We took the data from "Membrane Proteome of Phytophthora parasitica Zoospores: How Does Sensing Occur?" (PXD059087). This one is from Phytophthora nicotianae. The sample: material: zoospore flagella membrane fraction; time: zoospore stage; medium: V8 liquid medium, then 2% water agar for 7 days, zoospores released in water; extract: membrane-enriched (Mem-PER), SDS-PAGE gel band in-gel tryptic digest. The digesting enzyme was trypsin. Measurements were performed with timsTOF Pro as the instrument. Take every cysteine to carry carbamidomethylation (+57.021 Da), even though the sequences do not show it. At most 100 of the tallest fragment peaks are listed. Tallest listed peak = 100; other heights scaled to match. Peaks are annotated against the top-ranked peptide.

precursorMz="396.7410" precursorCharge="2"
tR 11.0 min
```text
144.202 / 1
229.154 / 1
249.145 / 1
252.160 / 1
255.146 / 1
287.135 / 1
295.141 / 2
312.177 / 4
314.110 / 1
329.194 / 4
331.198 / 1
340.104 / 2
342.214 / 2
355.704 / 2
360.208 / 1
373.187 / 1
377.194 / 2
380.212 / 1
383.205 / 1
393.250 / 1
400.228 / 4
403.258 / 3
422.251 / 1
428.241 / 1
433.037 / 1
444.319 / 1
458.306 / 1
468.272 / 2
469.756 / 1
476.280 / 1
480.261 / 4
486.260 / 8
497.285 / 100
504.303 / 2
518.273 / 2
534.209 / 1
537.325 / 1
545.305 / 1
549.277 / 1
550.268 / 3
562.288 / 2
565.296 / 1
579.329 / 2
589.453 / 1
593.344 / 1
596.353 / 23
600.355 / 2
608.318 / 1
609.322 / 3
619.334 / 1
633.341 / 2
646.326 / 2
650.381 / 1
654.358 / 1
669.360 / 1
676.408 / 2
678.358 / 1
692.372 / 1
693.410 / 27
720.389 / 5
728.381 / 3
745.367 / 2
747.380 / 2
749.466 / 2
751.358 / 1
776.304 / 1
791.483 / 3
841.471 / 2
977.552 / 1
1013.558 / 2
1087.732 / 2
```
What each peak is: 497.285 -> y5, 693.410 -> y7, 596.353 -> y6, 480.261 -> y5-NH3, 400.228 -> y4, 329.194 -> y3, 579.329 -> y6-NH3, 600.355 -> b7-H2O, 249.145 -> y5^2, 383.205 -> y4-NH3, 393.250 -> b4, 255.146 -> y2-NH3
ID: VPVPAGPR (confident, 99%)
Modified residues: none
Chemical formula: C36H61N11O9
Theoretical neutral mass: 791.4654 Da
Matched intensity: 62%
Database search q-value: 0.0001